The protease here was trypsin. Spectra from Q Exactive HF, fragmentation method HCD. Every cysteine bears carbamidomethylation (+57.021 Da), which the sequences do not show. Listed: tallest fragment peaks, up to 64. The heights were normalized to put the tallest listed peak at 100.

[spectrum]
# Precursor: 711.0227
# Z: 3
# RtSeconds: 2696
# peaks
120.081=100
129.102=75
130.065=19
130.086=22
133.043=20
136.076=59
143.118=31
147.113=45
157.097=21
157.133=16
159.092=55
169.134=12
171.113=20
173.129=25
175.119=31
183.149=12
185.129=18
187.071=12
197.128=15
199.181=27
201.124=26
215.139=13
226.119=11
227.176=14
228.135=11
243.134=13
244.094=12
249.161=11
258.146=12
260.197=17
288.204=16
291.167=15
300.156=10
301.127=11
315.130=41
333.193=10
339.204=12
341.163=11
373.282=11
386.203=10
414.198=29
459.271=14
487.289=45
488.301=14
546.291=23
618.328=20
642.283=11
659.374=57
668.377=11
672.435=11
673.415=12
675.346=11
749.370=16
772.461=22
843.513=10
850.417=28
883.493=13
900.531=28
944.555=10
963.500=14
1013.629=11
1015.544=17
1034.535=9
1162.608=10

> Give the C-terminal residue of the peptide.
K (lysine).

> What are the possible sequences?
ADQVIPGWTEALTMMPVGSK (very strong, 99%)

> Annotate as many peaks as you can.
{"y1": 147.11, "y3": 291.17, "y5": 487.29, "y6": 618.33, "y7": 749.37, "y8": 850.42, "y9": 963.50, "y10": 1034.54, "b2": 187.07, "b3": 315.13, "b4": 414.20, "y1-H2O": 129.10, "y1-NH3": 130.09, "a4": 386.20, "PGW internal": 341.16, "immonium W": 159.09}